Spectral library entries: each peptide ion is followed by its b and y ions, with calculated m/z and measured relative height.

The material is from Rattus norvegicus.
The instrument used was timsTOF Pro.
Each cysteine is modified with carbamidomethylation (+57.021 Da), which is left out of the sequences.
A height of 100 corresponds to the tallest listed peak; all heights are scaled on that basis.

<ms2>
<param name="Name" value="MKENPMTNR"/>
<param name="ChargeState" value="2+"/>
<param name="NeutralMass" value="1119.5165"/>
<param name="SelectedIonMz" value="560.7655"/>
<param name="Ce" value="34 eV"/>
<x>618.3028 861.3883 521.2501 732.3458 389.1853 946.4121 260.1427 989.4833 390.2096 503.2282 731.3215</x>
<rel>100.0 60.8 18.7 18.0 17.2 16.9 15.0 13.3 12.4 12.4 11.2</rel>
<assignment>"y5" "y7" "y4" "y6" "b3" "b8" "b2" "y8" "y3" "b4" "b6"</assignment>
</ms2>

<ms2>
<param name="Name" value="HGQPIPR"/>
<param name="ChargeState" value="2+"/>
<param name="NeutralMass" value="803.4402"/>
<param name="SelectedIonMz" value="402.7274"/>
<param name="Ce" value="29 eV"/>
<x>667.3886 482.3085 610.3671 272.1717 533.2831 323.1462 195.0876 630.3358 385.2558 420.1990</x>
<rel>100.0 31.8 20.8 19.0 13.9 12.8 7.0 5.3 4.9 3.6</rel>
<assignment>"y6" "y4" "y5" "y2" "b5" "b3" "b2" "b6" "y3" "b4"</assignment>
</ms2>

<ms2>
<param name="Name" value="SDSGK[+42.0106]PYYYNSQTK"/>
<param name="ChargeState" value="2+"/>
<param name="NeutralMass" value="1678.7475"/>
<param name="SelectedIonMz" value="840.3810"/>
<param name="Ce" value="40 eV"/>
<x>517.2253 740.3574 1163.5367 1217.5110 290.0983 940.4047 1066.4840 777.3414 376.2191 577.2940 463.2511 614.2780 903.4207 1333.6423 248.1605 1432.6016 1390.6638</x>
<rel>100.0 59.8 49.3 47.0 44.3 31.5 31.1 30.1 29.7 29.7 25.6 22.4 22.4 21.9 19.6 14.6 4.1</rel>
<assignment>"b5" "y6" "y9" "b10" "b3" "b8" "y8" "b7" "y3" "y5" "y4" "b6" "y7" "y10" "y2" "b12" "y11"</assignment>
</ms2>

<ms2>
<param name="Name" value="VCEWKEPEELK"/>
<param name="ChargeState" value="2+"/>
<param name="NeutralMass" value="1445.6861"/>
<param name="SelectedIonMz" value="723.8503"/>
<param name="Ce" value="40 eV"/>
<x>1187.5942 1058.5516 260.1064 744.3774 389.1489 260.1969 832.3658 872.4724 575.2283 1187.5038 929.4186 1058.4612 615.3348 389.2395 703.3232</x>
<rel>100.0 84.1 82.2 80.4 58.0 52.3 50.5 45.8 43.0 41.1 32.7 25.2 22.4 18.7 9.3</rel>
<assignment>"y9" "y8" "b2" "y6" "b3" "y2" "b6" "y7" "b4" "b9" "b7" "b8" "y5" "y3" "b5"</assignment>
</ms2>

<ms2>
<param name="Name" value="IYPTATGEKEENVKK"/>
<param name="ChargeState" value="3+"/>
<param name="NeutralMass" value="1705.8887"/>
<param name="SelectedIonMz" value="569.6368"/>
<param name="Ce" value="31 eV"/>
<x>715.8779 581.3091 797.4096 481.2531 667.3515 1161.6110 1232.6481</x>
<rel>100.0 48.4 36.6 31.4 26.8 25.5 6.5</rel>
<assignment>"y13^2" "y10^2" "y14^2" "b9^2" "y12^2" "y10" "y11"</assignment>
</ms2>

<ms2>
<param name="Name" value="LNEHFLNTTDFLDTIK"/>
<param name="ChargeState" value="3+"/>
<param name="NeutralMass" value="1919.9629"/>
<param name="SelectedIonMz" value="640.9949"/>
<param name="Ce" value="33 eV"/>
<x>851.4509 589.3555 868.4312 754.3882 476.2715 736.4240 485.2431 952.4986 368.7156 1185.5535 641.3042 1053.5463 847.4252 969.4789 494.2358 434.7192 584.2982 361.2445 527.2768 904.4467 321.1557 377.6978 426.2291 780.8701 1167.5892 228.1343 295.1814 593.2804 723.3566 260.1969 666.8146 535.7669 887.9360 782.9039 476.7529 357.1768 1427.7417 714.3745 831.3939 1070.5265 1332.6219 1280.6732</x>
<rel>100.0 49.9 36.9 31.9 26.2 24.1 18.6 17.2 15.9 10.5 10.4 8.9 8.6 8.5 8.1 7.5 6.8 6.4 6.3 6.3 6.0 6.0 5.9 5.7 5.7 5.4 5.2 4.8 4.5 4.3 4.3 4.3 4.1 3.8 3.8 3.3 3.2 3.1 3.0 2.7 2.5 1.0</rel>
<assignment>"y7" "y5" "b7" "b6" "y4" "y6" "b8^2" "y8" "y6^2" "b10" "b5" "y9" "y14^2" "b8" "b4" "b7^2" "y10^2" "y3" "y9^2" "y15^2" "b5^2" "b6^2" "y7^2" "b13^2" "y10" "b2" "y5^2" "b10^2" "b12^2" "y2" "b11^2" "b9^2" "b15^2" "y13^2" "y8^2" "b3" "y12" "y12^2" "b14^2" "b9" "b11" "y11"</assignment>
</ms2>

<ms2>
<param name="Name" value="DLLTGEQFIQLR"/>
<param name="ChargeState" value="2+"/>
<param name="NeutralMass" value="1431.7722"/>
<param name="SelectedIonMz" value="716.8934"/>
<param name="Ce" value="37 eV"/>
<x>529.3456 933.5153 1091.5844 629.3141 342.2024 416.2616 804.4727 1204.6685 990.5367 904.4411 1017.5251 676.4141 1145.5837 229.1183 757.3727</x>
<rel>100.0 96.6 92.1 89.9 77.5 75.3 66.3 66.3 52.8 51.7 50.6 48.3 39.3 25.9 25.9</rel>
<assignment>"y4" "y7" "y9" "b6" "b3" "y3" "y6" "y10" "y8" "b8" "b9" "y5" "b10" "b2" "b7"</assignment>
</ms2>

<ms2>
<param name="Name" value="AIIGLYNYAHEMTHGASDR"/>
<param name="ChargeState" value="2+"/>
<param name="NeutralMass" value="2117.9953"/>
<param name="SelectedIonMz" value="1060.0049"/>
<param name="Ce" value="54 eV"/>
<x>298.2125 743.3431 874.3836 979.5247 1140.4851 505.2365 908.4876 631.3813 448.2150 468.3181 642.2954 1211.5222 1003.4261 1488.6284 1116.5836</x>
<rel>100.0 68.3 62.7 58.7 54.0 53.2 51.6 46.8 40.5 39.7 34.1 34.1 32.5 31.0 24.6</rel>
<assignment>"b3" "y7" "y8" "b9" "y10" "y5" "b8" "b6" "y4" "b5" "y6" "y11" "y9" "y13" "b10"</assignment>
</ms2>

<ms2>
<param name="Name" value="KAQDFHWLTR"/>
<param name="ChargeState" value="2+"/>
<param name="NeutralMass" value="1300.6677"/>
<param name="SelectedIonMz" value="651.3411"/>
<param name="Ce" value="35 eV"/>
<x>859.4573 443.2249 389.2507 276.1666 575.3300 727.3522 712.3889 974.4843 328.1979 1173.5800 590.2933 913.4315 1102.5428 1026.5156</x>
<rel>100.0 70.6 68.6 61.5 58.7 44.1 36.4 32.9 30.8 30.8 27.3 26.6 17.5 14.7</rel>
<assignment>"y6" "b4" "y3" "y2" "y4" "b6" "y5" "y7" "b3" "y9" "b5" "b7" "y8" "b8"</assignment>
</ms2>

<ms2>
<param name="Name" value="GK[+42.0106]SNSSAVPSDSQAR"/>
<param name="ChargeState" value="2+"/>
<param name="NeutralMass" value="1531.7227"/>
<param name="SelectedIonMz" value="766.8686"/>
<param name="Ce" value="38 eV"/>
<x>760.3584 773.3788 1017.4960 674.3104 859.4268 516.2413 663.3057 930.4639 228.1343 246.1561 429.2092 315.1663 1104.5280 603.2733 576.2736 461.2467 1305.6029 1218.5709 870.4316 374.2146 1072.4906</x>
<rel>100.0 22.6 12.8 12.1 10.7 9.8 7.3 7.3 7.1 6.6 6.2 6.2 5.7 5.5 4.9 4.8 4.4 4.3 3.4 3.0 1.7</rel>
<assignment>"y7" "b8" "y10" "b7" "y8" "b5" "y6" "y9" "b2" "y2" "b4" "b3" "y11" "b6" "y5" "y4" "y13" "y12" "b9" "y3" "b11"</assignment>
</ms2>

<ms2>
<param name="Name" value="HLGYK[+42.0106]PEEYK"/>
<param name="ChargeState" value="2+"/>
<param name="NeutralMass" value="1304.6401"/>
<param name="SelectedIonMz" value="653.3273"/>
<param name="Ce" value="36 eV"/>
<x>641.3406 1055.5044 665.3141 996.4785 568.2613 835.4196 310.1761 1168.5885 867.4359 439.2187 471.2350 251.1503 998.4829 738.3933 1159.5419</x>
<rel>100.0 88.1 72.6 62.2 57.8 51.9 49.6 46.7 40.0 39.3 33.3 29.6 25.2 8.9 6.7</rel>
<assignment>"b5" "y8" "y5" "b8" "y4" "y6" "y2" "y9" "b7" "y3" "b4" "b2" "y7" "b6" "b9"</assignment>
</ms2>

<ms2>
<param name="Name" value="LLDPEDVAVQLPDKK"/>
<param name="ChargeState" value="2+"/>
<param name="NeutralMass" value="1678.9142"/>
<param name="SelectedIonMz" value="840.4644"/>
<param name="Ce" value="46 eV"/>
<x>898.5356 275.2078 487.2875 1112.6310 342.2024 827.4985 600.3715 390.2347 568.2977 1193.6412 1338.7263 1080.5571 997.6041 1453.7533 683.3246 952.4986 1241.6736 728.4301 853.4302 782.3931</x>
<rel>100.0 91.5 91.5 78.3 72.7 61.3 58.5 53.8 52.8 42.5 42.5 41.5 39.6 30.2 26.4 25.5 24.5 17.9 9.4 8.5</rel>
<assignment>"y8" "y2" "y4" "y10" "b3" "y7" "y5" "y3" "b5" "b11" "y12" "b10" "y9" "y13" "b6" "b9" "y11" "y6" "b8" "b7"</assignment>
</ms2>